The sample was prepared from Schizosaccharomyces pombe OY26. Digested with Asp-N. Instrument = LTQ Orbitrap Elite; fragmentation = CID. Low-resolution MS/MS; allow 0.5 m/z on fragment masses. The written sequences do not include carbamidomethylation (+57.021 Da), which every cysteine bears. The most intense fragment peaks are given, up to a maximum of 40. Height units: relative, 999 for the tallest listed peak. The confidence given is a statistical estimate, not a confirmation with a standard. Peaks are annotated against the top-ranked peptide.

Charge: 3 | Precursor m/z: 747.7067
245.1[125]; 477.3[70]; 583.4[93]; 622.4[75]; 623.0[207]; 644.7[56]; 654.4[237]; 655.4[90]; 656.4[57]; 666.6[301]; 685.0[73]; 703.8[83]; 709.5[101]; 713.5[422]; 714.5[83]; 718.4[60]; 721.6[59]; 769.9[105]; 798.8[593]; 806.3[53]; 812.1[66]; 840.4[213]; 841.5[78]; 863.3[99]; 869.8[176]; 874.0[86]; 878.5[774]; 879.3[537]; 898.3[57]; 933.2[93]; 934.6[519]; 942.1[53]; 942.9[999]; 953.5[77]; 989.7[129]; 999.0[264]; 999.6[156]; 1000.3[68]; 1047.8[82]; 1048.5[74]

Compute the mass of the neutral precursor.
Taking the proton mass 1.00728 off the m/z and then multiplying by 3 gives 2240.098 Da.

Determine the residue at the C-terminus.
K (lysine).

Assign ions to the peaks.
942.9: y17++, 878.5: y16++, 798.8: y15++, 713.5: y13++, 666.6: y18+++, 654.4: y6, 840.4: y7, 989.7: b18-H2O++, 245.1: b2, 769.9: y14++, 709.5: y19+++, 583.4: y5, 655.4: y6 iso1, 1047.8: b19++, 841.5: y7 iso1, 953.5: y8, 685.0: y12++, 477.3: y8++, 898.3: b16++, 644.7: b12++, 942.1: b17++

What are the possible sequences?
DEIQCGLGRSGDLWAHSIVK
Confidence: 99%

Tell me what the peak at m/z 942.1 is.
mz=942.1; ion=b17++; description=the first 17 residues (DEIQCGLGRSGDLWAHS), charge 2+

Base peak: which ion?
The ion y17++ accounts for m/z 942.9: the last 17 residues (QCGLGRSGDLWAHSIVK), charge 2+.

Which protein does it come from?
Probable acetylornithine aminotransferase, mitochondrial (arg1, O74548), residues 263 to 282.

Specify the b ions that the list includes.
b2, b12, b16, b17 and b19.